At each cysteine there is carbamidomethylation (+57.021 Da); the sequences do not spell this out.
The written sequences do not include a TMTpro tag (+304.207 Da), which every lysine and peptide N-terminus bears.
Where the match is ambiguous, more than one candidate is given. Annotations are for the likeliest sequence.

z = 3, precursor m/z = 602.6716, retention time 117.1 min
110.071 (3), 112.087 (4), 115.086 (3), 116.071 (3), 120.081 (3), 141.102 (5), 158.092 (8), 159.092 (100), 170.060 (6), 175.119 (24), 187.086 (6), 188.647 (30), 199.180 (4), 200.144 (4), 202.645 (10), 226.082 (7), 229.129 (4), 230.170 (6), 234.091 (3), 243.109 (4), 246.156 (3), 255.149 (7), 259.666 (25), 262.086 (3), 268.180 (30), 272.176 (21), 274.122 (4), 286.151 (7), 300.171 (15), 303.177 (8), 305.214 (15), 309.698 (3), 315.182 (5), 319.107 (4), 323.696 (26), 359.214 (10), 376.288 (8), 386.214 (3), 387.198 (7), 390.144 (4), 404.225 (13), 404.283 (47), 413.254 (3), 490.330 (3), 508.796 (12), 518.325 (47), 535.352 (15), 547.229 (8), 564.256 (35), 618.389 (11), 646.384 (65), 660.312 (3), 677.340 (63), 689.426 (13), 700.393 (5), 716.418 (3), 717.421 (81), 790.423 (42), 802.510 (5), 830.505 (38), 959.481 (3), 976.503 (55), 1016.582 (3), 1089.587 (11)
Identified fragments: imm(R-NH3) 112.087 | y1-NH3 158.092 | imm(W) 159.092 | y1 175.119 | y2-NH3 229.129 | internal CT-CO 234.091 | internal NQ 243.109 | y2 246.156 | internal CT 262.086 | internal IW-CO 272.176 | y5-NH3++ 274.122 | y3-NH3 286.151 | internal IW 300.171 | y3 303.177 | intact tag 305.214 | internal CTG 319.107 | a1 376.288 | y4-H2O 386.214 | y4-NH3 387.198 | internal CTGA 390.144 | y4 404.225 | b1 404.283 | internal IWL 413.254 | a2 490.330 | b2 518.325 | y5-NH3 547.229 | y5 564.256 | a3 618.389 | b3 646.384 | y6-NH3 660.312 | y6 677.340 | a4 689.426 | b4-NH3 700.393 | b4 717.421 | y7 790.423 | a5 802.510 | b5 830.505 | y8-NH3 959.481 | y8 976.503 | b6 1016.582 | y9 1089.587
Interpretation: VNQAIWLLCTGAR
Certainty: 0.99
Elemental formula: C74[13C]7H133N21[15N]2O21S
Precursor mass error: -0.7 ppm
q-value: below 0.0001
Neutral mass: 1804.993 Da
Order not fixed by the main ion series: none

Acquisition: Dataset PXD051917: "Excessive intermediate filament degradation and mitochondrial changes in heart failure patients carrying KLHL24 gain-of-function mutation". Sample from Homo sapiens. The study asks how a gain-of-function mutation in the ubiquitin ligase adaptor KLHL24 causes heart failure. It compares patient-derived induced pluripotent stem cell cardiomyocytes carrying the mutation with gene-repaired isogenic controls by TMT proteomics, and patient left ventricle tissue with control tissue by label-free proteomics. Digestion protease: trypsin. Mass spectrometer: Orbitrap Exploris 480. Fragmentation method: HCD.